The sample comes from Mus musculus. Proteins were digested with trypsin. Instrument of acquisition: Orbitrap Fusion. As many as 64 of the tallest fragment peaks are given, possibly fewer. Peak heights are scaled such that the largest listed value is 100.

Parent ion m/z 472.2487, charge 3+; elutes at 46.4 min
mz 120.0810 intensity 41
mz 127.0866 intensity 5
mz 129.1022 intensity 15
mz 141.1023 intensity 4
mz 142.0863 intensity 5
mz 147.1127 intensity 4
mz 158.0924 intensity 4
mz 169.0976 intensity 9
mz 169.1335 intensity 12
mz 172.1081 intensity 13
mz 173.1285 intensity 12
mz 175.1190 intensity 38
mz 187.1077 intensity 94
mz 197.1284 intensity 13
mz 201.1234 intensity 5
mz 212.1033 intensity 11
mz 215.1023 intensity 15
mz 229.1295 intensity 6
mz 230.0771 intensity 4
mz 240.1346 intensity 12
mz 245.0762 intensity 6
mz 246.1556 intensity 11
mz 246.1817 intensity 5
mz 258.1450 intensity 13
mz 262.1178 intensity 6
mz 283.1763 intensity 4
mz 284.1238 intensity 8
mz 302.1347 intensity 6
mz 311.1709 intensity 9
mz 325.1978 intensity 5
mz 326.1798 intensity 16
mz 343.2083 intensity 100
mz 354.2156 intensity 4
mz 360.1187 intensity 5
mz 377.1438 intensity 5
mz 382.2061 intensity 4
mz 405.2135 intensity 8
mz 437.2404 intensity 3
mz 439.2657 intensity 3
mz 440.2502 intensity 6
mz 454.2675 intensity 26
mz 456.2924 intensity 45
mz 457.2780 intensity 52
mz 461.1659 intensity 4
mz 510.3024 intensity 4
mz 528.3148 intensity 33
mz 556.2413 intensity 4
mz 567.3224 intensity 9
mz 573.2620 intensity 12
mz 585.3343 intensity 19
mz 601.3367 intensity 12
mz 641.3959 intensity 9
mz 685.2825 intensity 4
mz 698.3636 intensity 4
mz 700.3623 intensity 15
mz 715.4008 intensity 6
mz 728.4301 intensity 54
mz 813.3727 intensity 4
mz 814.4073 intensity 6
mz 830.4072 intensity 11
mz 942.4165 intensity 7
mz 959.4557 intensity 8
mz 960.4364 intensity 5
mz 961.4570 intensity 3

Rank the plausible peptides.
KEPVFNDELPAR
Estimated confidence: high

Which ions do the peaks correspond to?
120.0810: immonium F | 158.0924: y1-17 | 169.0976: b3-18^2 | 169.1335: internal PV-28 | 172.1081: y3^2 | 175.1190: y1 | 197.1284: internal PV | 229.1295: y2-17 | 230.0771: internal ND | 240.1346: b2-18 | 245.0762: internal DE | 246.1556: y2 | 258.1450: b2 | 262.1178: internal FN | 325.1978: y3-18 | 326.1798: y3-17 | 343.2083: y3 | 377.1438: internal FND | 437.2404: b4-17 | 439.2657: y4-17 | 454.2675: b4 | 456.2924: y4 | 567.3224: y5-18 | 585.3343: y5 | 601.3367: b5 | 700.3623: y6 | 813.3727: b7-17 | 814.4073: y7 | 830.4072: b7 | 942.4165: b8-17 | 959.4557: b8
Likely interfering peptide: DVSLAPNVK (2+), giving 147.1127: y1 | 215.1023: b2 | 246.1817: y2 | 302.1347: b3 | 457.2780: y4 | 528.3148: y5 | 641.3959: y6 | 728.4301: y7